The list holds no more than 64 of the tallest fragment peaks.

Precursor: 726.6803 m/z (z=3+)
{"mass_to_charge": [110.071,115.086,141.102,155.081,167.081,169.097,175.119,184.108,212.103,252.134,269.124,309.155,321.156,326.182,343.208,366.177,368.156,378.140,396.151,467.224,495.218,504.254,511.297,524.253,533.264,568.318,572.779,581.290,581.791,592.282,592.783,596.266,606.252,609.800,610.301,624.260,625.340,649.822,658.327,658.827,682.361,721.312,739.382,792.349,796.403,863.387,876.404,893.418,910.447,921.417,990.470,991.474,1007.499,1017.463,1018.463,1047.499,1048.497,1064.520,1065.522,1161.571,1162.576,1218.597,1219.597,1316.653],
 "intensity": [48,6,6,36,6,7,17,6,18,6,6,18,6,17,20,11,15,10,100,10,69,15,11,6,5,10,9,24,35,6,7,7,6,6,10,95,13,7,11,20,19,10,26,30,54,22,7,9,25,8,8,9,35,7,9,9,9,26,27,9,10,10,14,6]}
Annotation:
| m/z | ion |
|---|---|
| 175.119 | y1 |
| 343.208 | y3 |
| 511.297 | y5 |
| 568.318 | y6 |
| 625.340 | y7 |
| 682.361 | y8 |
| 739.382 | y9 |
| 796.403 | y10 |
| 910.447 | y11 |
| 1007.499 | y12 |
| 504.254 | y12²⁺ |
| 1064.520 | y13 |
| 1161.571 | y14 |
| 581.290 | y14²⁺ |
| 1218.597 | y15 |
| 609.800 | y15²⁺ |
| 658.327 | y16²⁺ |
| 396.151 | b3 |
| 495.218 | b4 |
| 624.260 | b5 |
| 721.312 | b6 |
| 792.349 | b7 |
| 863.387 | b8 |
| 1017.463 | b10 |
| 326.182 | y3-NH3 |
| 893.418 | y11-NH3 |
| 990.470 | y12-NH3 |
| 1047.499 | y13-NH3 |
| 524.253 | y13-NH3²⁺ |
| 572.779 | y14-NH3²⁺ |
| 378.140 | b3-H2O |
| 606.252 | b5-H2O |
| 368.156 | a3 |
| 467.224 | a4 |
| 596.266 | a5 |
| 141.102 | int PA-CO |
| 155.081 | int PG |
| 169.097 | int PA |
| 184.108 | int PN-CO |
| 212.103 | int PN |
| 252.134 | int PGP |
| 269.124 | int GPN |
| 309.155 | int PGPG |
| 366.177 | int EHV |
| 110.071 | imm(H) |
| 991.474 | y12-NH3 isotope |
| 1048.497 | y13-NH3 isotope |
| 1065.522 | y13 isotope |
| 1162.576 | y14 isotope |
| 1219.597 | y15 isotope |
Likeliest peptide: [Acetyl]-SEHVEPAAPGPGPNGGGGGPAPAR
Assignment confidence: 99%
Mods: acetylation on the N-terminus
Formula: C92H140N30O32
Calculated monoisotopic mass: 2177.0250 Da
Protein match: Membralin (TMEM259, Q4ZIN3)
Position in protein: 2-25
Protein's organism: Homo sapiens
Neutral mass: 2177.019 Da

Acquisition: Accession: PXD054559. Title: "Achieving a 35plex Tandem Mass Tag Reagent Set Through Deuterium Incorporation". The sample was prepared from Homo sapiens. Experimental condition: material: cells. Peptides were produced with trypsin as the protease. Method used for fragmentation: HCD.